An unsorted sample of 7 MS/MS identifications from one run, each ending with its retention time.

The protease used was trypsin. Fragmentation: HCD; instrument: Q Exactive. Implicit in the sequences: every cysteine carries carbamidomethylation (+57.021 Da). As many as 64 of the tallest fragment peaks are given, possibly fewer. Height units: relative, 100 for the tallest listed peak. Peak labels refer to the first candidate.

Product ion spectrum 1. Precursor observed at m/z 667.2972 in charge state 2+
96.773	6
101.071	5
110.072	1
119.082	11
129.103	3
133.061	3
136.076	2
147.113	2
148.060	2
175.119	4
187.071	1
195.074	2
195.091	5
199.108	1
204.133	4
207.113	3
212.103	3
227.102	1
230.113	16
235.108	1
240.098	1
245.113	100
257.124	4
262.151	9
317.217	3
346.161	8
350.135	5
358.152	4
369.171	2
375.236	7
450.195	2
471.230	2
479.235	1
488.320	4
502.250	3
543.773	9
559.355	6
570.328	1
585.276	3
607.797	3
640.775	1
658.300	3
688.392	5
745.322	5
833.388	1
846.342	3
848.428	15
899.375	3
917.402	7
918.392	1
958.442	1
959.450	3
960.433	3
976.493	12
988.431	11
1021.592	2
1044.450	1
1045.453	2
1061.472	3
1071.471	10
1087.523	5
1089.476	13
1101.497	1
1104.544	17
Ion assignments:
148.060: y1+
245.113: y2+
346.161: y3+
195.091: b2+
358.152: b3+
471.230: b4+
585.276: b5+
846.342: b7+
917.402: b8+
988.431: b9+
1089.476: b10+
227.102: y2-H2O+
958.442: y9-H2O+
899.375: b8-H2O+
450.195: b8-H2O++
1071.471: b10-H2O+
960.433: a9+
658.300: parent-H2O++
199.108: TP internal
110.072: imm. H
136.076: imm. Y
Call: GHYLNCTAATPE (almost certain)
tR = 90.5 min

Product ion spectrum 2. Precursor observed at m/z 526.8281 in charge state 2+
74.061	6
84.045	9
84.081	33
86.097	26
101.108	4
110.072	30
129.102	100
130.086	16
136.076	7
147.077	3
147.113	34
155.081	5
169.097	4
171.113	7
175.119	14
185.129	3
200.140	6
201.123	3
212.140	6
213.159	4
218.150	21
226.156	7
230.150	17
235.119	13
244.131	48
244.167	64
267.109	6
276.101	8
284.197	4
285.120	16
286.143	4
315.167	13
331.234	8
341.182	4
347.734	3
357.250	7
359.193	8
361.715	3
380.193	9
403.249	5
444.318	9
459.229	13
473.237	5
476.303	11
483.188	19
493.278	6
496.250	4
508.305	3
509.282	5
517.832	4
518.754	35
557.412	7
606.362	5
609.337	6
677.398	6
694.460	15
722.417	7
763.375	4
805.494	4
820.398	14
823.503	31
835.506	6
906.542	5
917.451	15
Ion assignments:
147.113: y1+
218.150: y2+
331.234: y3+
444.318: y4+
694.460: y6+
347.734: y6++
823.503: y7+
476.303: y8++
230.150: b2+
359.193: b3+
496.250: b4+
609.337: b5+
722.417: b6+
361.715: b6++
835.506: b7+
906.542: b8+
129.102: y1-H2O+
130.086: y1-NH3+
200.140: y2-H2O+
201.123: y2-NH3+
805.494: y7-H2O+
403.249: y7-H2O++
212.140: b2-H2O+
341.182: b3-H2O+
74.061: a1+
380.193: EHI internal
493.278: EHIL internal
84.045: imm. E-H2O
84.081: imm. K-NH3
86.097: imm. L/I
101.108: imm. K
110.072: imm. H
Call: TKEHILLAK (almost certain)
tR = 61.6 min

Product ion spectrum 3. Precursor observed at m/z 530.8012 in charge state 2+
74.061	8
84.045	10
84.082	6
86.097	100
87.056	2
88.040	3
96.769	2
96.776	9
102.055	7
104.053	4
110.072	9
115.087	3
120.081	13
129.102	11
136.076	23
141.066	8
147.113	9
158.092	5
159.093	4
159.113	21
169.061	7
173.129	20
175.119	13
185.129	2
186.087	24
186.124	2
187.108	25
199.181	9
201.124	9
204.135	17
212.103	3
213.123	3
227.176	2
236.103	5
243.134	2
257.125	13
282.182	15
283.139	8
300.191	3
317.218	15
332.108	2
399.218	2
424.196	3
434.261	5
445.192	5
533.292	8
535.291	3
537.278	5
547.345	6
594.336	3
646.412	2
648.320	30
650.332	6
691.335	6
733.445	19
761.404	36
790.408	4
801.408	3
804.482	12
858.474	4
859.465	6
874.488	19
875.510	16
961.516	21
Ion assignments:
147.113: y1+
434.261: y4+
547.345: y5+
646.412: y6+
733.445: y7+
804.482: y8+
186.087: b2+
257.125: b3+
801.408: b9+
129.102: y1-H2O+
169.061: b2-NH3+
158.092: a2+
282.182: SVL-H2O internal
300.191: SVL internal
84.082: imm. K-NH3
86.097: imm. L/I
87.056: imm. N
Call: ANAASVLSSLK (highly likely)
tR = 145.9 min

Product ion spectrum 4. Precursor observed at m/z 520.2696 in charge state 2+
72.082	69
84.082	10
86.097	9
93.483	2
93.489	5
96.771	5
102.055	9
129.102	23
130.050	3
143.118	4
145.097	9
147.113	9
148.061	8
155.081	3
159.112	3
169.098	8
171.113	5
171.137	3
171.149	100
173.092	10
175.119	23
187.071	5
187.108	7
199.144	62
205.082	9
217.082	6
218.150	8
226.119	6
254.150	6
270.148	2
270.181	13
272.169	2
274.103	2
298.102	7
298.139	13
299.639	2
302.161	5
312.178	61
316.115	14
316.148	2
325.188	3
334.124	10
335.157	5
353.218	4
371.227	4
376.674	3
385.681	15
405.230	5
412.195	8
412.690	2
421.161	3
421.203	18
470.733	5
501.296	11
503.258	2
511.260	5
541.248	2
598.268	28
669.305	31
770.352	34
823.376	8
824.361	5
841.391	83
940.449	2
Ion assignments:
175.119: y1+
312.178: y2+
541.248: y4+
598.268: y5+
299.639: y5++
669.305: y6+
335.157: y6++
770.352: y7+
385.681: y7++
841.391: y8+
421.203: y8++
470.733: y9++
199.144: b2+
270.181: b3+
371.227: b4+
376.674: y7-H2O++
823.376: y8-H2O+
824.361: y8-NH3+
412.195: y8-H2O++
412.690: y8-NH3++
353.218: b4-H2O+
171.149: a2+
511.260: parent-H2O++
143.118: VA-CO internal
145.097: AT-CO internal
155.081: AT-H2O internal
171.113: VA internal
173.092: AT internal
72.082: imm. V
Call: VVATAGNDHR (almost certain)
tR = 46.8 min

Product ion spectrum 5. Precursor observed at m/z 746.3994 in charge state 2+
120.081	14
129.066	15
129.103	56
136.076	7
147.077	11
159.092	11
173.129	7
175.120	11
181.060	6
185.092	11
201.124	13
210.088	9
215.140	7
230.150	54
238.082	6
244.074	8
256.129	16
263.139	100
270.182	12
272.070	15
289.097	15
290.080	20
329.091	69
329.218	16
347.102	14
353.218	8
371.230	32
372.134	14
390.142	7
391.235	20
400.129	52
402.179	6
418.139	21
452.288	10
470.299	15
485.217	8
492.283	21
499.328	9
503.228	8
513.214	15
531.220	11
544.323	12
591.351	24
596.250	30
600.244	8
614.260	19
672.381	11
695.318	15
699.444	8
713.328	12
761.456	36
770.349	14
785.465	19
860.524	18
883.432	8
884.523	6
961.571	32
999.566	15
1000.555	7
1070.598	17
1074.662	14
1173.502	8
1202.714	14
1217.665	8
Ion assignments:
263.139: y2+
391.235: y3+
492.283: y4+
591.351: y5+
761.456: y7+
860.524: y8+
961.571: y9+
1074.662: y10+
1202.714: y12+
290.080: b2+
347.102: b3+
418.139: b4+
531.220: b5+
272.070: b2-H2O+
329.091: b3-H2O+
400.129: b4-H2O+
513.214: b5-H2O+
614.260: b6-H2O+
713.328: b7-H2O+
770.349: b8-H2O+
883.432: b9-H2O+
390.142: a4+
503.228: a5+
129.066: GA internal
173.129: TV-CO internal
201.124: TV internal
215.140: LT internal
230.150: TK internal
270.182: VGI internal
289.097: CGA internal
329.218: VTK internal
371.230: LTVG internal
402.179: CGAL internal
120.081: imm. F
Call: ECGALTVGIVTKPF (almost certain)
tR = 180.6 min

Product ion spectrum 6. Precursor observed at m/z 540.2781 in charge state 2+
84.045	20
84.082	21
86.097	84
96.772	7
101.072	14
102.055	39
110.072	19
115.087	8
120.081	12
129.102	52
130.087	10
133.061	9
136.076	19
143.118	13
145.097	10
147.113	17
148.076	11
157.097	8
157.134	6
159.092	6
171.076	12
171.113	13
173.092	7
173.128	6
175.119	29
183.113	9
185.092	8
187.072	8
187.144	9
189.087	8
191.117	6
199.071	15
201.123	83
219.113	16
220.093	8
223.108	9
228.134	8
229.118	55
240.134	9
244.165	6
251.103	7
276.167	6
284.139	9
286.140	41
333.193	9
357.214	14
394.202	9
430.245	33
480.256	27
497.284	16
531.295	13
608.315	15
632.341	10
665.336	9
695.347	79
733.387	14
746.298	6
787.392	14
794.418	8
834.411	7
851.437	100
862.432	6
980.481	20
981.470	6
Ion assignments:
175.119: y1+
276.167: y2+
480.256: y4+
608.315: y5+
695.347: y6+
794.418: y7+
851.437: y8+
980.481: y9+
229.118: b2+
286.140: b3+
834.411: y8-NH3+
201.123: a2+
129.102: GV-CO internal
157.097: GV internal
187.072: EG internal
84.045: imm. E-H2O
101.072: imm. Q
102.055: imm. E
120.081: imm. F
Call: VEGVSQGFTR (almost certain)
tR = 90.6 min

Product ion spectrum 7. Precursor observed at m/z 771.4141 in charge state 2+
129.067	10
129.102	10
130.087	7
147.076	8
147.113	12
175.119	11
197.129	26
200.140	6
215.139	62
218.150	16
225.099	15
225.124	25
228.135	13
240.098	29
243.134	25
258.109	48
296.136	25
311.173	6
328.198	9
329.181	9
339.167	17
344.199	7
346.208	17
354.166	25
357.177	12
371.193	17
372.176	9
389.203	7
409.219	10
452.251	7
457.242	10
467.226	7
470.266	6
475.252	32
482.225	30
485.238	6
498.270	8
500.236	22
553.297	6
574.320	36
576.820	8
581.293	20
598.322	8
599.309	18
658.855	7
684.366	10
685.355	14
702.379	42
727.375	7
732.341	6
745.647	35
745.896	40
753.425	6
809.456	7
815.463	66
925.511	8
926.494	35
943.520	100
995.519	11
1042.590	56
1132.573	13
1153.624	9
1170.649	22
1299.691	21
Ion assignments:
147.113: y1+
218.150: y2+
346.208: y3+
475.252: y4+
574.320: y5+
702.379: y6+
815.463: y7+
943.520: y8+
1042.590: y9+
1170.649: y10+
1299.691: y11+
243.134: b2+
372.176: b3+
500.236: b4+
599.309: b5+
129.102: y1-H2O+
130.087: y1-NH3+
200.140: y2-H2O+
328.198: y3-H2O+
329.181: y3-NH3+
457.242: y4-H2O+
684.366: y6-H2O+
685.355: y6-NH3+
925.511: y8-H2O+
926.494: y8-NH3+
1153.624: y10-NH3+
576.820: y10-H2O++
225.124: b2-H2O+
354.166: b3-H2O+
482.225: b4-H2O+
581.293: b5-H2O+
215.139: a2+
228.135: QV internal
240.098: EQ-H2O internal
258.109: EQ internal
339.167: EQV-H2O internal
357.177: EQV internal
371.193: IEQ internal
485.238: EQVQ internal
Call: EIEQVQLQVEQAK (almost certain)
tR = 127.0 min